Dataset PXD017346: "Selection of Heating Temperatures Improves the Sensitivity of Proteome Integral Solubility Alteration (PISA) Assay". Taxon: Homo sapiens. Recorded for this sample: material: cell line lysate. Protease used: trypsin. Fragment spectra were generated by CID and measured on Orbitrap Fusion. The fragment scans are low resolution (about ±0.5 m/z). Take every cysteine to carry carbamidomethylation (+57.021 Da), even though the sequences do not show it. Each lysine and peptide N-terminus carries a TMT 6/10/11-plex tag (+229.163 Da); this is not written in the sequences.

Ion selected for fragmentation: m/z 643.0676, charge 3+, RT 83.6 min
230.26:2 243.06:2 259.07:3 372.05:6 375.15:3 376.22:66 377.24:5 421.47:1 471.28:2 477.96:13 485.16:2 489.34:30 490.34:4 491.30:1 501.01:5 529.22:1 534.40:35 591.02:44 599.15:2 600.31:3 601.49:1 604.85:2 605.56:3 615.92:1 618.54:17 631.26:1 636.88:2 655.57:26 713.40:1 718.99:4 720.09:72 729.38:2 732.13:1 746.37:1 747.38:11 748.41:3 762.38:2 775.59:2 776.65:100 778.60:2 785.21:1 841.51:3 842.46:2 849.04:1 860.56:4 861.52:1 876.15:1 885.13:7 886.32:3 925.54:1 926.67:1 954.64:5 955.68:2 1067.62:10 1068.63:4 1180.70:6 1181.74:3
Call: LAGELQLLLEEIK
Certainty: almost certain
PTMs: only the fixed ones | Chemical formula: C83[13C]8H157N17[15N]2O25 | Calculated monoisotopic mass: 1926.1807 Da | Intensity explained: 85% | Protein: Centromere protein F (CENPF, P49454) | Protein positions: 2646-2658 | Precursor neutral mass: 1926.181 Da
Explained peaks:
376.22: y1+
377.24: y1+ iso1
477.96: b7++
489.34: y2+
490.34: y2+ iso1
534.40: b8++
591.02: b9++
600.31: b4+
601.49: b4+ iso1
618.54: y3+
655.57: b10++ or y9-H2O++
720.09: b11++
747.38: y4+
776.65: b12++
841.51: b6+
860.56: y5+
861.52: y5+ iso1
954.64: b7+
955.68: b7+ iso1
1067.62: b8+
1180.70: b9+
1181.74: b9+ iso1